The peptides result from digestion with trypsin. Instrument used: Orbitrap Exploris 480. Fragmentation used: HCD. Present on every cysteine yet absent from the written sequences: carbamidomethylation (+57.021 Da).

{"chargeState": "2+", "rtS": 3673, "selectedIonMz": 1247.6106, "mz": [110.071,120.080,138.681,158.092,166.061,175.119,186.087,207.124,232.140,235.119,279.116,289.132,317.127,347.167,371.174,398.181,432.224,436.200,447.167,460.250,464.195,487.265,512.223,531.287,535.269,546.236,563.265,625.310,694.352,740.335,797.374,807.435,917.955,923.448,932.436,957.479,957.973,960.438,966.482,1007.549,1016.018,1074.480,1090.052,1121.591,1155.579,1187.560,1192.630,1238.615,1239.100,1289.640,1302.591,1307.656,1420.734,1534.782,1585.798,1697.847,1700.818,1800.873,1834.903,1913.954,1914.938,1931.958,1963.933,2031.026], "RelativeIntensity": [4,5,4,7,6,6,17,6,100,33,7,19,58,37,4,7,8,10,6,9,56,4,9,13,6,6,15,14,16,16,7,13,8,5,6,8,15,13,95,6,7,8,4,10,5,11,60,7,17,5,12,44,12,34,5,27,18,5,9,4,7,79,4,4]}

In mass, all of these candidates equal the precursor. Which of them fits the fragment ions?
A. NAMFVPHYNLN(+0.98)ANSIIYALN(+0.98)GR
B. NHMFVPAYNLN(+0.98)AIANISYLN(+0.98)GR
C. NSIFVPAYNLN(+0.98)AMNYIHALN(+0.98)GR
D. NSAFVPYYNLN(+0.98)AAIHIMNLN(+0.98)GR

A

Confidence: secure
Marked peaks: {"imm. H": 110.071, "imm. F": 120.080, "a2": 158.092, "y1": 175.119, "b2": 186.087, "internal PH-CO": 207.124, "y2": 232.140, "internal PH": 235.119, "internal MF": 279.116, "a3": 289.132, "b3": 317.127, "y3": 347.167, "internal PHY": 398.181, "a4": 436.200, "b4-NH3": 447.167, "y4": 460.250, "b4": 464.195, "internal PHYN": 512.223, "y5": 531.287, "a5": 535.269, "b5-NH3": 546.236, "b5": 563.265, "internal PHYNL": 625.310, "y6": 694.352, "internal PHYNLN(+0.98)": 740.335, "b7": 797.374, "y7": 807.435, "y16++": 917.955, "y17-H2O++": 957.479, "y17-NH3++": 957.973, "b8": 960.438, "y17++": 966.482, "y9": 1007.549, "y18++": 1016.018, "b9": 1074.480, "y10": 1121.591, "b10": 1187.560, "y11": 1192.630, "parent-H2O++": 1238.615, "parent-NH3++": 1239.100, "y12-H2O": 1289.640, "b11": 1302.591, "y12": 1307.656, "y13": 1420.734, "y14": 1534.782, "y15": 1697.847, "b16": 1800.873, "y16": 1834.903, "y17-H2O": 1913.954, "y17-NH3": 1914.938, "y17": 1931.958, "b17": 1963.933, "y18": 2031.026}